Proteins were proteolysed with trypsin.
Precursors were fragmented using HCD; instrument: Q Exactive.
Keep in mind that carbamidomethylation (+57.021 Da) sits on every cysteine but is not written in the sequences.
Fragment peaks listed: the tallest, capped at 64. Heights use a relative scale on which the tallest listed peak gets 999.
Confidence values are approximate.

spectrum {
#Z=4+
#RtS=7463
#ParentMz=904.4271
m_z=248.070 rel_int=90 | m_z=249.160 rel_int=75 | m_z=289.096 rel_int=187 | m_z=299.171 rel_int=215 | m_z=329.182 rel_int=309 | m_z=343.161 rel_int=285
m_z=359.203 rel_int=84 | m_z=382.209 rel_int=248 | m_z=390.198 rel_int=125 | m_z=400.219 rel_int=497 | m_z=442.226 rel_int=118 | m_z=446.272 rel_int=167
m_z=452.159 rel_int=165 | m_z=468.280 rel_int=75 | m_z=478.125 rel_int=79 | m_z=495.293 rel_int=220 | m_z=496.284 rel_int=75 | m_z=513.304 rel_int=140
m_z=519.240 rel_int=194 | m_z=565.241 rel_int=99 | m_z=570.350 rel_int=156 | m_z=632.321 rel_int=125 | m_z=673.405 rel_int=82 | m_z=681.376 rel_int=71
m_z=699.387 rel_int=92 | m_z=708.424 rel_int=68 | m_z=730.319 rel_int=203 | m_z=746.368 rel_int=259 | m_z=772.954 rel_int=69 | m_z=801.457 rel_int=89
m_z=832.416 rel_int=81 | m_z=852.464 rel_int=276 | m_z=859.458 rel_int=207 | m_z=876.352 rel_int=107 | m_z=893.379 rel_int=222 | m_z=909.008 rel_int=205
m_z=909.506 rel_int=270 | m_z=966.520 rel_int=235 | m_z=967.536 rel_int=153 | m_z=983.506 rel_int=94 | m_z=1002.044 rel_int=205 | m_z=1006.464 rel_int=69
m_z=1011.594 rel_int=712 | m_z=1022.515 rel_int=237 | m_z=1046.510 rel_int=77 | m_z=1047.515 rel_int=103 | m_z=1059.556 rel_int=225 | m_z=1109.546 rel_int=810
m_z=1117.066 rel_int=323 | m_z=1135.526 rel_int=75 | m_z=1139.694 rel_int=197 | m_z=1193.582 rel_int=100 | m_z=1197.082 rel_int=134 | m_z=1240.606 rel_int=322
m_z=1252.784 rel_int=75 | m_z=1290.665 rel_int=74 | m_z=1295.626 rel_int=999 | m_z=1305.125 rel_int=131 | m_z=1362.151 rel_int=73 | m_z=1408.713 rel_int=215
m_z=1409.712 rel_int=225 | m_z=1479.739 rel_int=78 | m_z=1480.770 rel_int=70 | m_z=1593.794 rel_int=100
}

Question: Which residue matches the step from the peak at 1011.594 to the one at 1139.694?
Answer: The distance between the peaks is 128.100, which fits the residue mass of lysine (K), 128.095.

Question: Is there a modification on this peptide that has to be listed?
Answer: None.

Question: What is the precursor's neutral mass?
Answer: By the relation M = (m/z − 1.00728) × 4, M is 3613.679 Da.

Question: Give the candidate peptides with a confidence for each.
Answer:
#1 VNEVCQYLESCDDADLCQYIKPIQNIAVTR [secure, 99%]

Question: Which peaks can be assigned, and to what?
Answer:
internal NIA: 299.17
b3: 343.16
b4: 442.23
y4: 446.27
internal CQY: 452.16
internal SCDD: 478.13
internal CQYL: 565.24
y10²⁺: 570.35
y6: 673.41
y12²⁺: 708.42
b6: 730.32
y7: 801.46
y14²⁺: 852.46
b7-NH3: 876.35
b7: 893.38
y15²⁺: 909.01
y15²⁺+i: 909.51
y16²⁺: 966.52
y17²⁺: 1002.04
b8: 1006.46
y9: 1011.59
y18²⁺: 1059.56
y19²⁺: 1117.07
b9: 1135.53
y10: 1139.69
y20²⁺: 1197.08
y21²⁺: 1240.61
y11: 1252.78
y22²⁺: 1305.13

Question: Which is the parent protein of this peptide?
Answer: Eukaryotic translation initiation factor 3 subunit A (v1g190699, A7SK48), residues 415 to 444.

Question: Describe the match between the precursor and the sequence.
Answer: The theoretical m/z is 904.4286, which gives an error of -1.6 ppm.